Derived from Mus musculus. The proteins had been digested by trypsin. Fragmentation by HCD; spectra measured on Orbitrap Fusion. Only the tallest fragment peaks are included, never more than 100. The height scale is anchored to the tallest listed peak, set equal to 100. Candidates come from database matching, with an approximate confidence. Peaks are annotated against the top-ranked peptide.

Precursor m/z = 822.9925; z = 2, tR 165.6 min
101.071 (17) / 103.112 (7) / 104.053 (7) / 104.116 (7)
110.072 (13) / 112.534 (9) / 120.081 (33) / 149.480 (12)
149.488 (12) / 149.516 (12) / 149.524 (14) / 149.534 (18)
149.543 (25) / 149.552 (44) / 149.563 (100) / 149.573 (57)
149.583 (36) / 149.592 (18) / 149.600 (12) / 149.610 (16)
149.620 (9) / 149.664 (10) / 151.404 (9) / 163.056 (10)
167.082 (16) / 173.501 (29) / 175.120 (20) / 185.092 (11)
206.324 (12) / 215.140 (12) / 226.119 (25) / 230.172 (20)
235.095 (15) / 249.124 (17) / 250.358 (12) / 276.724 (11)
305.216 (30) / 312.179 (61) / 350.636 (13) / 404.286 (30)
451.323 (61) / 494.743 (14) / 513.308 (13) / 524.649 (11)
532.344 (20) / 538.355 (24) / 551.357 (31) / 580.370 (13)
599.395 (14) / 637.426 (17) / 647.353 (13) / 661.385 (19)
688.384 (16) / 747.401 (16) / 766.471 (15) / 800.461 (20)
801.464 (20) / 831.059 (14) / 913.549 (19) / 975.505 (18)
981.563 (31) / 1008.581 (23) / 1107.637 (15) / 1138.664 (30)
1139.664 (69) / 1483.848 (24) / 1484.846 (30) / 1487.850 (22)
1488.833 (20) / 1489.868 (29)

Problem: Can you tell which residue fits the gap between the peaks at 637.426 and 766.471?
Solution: They sit 129.045 apart, and that matches glutamate (E) (residue mass 129.043).

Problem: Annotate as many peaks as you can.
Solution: 451.323 [y1+], 538.355 [y2+], 637.426 [y3+], 766.471 [y4+], 981.563 [y6+], 404.286 [b1+], 551.357 [b2+], 1008.581 [b6+], 1107.637 [b7+], 101.071 [imm(Q)], 120.081 [imm(F)], 305.216 [cleaved tag]

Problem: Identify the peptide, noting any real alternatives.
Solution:
  [TMTpro]-VFLSQEVSK[TMTpro] | very strong, 99%

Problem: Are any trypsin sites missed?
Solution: Count: 0.

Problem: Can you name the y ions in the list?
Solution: y1, y2, y3, y4 and y6.